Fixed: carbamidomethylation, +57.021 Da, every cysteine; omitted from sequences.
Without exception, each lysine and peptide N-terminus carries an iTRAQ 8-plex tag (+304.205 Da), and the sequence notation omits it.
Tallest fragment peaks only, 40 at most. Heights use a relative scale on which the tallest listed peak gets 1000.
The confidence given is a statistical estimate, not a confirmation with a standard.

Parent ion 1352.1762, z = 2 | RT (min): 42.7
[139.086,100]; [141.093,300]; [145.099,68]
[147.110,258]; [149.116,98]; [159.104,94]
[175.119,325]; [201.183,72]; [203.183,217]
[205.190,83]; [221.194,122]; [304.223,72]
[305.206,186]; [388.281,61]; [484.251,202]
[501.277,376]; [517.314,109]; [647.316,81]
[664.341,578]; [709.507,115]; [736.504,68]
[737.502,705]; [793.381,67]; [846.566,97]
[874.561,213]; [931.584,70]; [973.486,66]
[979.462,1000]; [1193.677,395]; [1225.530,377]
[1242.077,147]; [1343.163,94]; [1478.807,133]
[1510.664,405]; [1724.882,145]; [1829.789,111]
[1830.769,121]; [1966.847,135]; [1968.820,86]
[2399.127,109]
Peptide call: KHGFDGLDMDWEYPTQR (near certain, 99%)
Molecular formula: C107[13C]14H179N31[15N]2O35S
Theoretical neutral mass: 2702.3372 Da
Mass error: +0.2 ppm
Share of listed intensity explained: 70%
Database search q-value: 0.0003
Measured neutral mass: 2702.338 Da
Order not fixed by the main ion series: F4-D5, G6-D8, M9-D10, P14-Q16
Ions assigned: [(175.119, "y1"), (484.251, "y4-NH3"), (501.277, "y4"), (647.316, "y5-NH3"), (664.341, "y5"), (709.507, "a1"), (737.502, "b1"), (793.381, "y6"), (846.566, "a2"), (874.561, "b2"), (931.584, "b3"), (979.462, "y7"), (1193.677, "b5"), (1225.530, "y9"), (1343.163, "p-H2O^2"), (1478.807, "b8"), (1510.664, "y12"), (1724.882, "b10"), (1829.789, "y15"), (1966.847, "y16")]

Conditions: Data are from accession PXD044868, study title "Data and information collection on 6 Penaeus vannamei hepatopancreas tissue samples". Sampled organism(s): Penaeus vannamei. Digestion: trypsin. Note that the instrument was Q Exactive HF.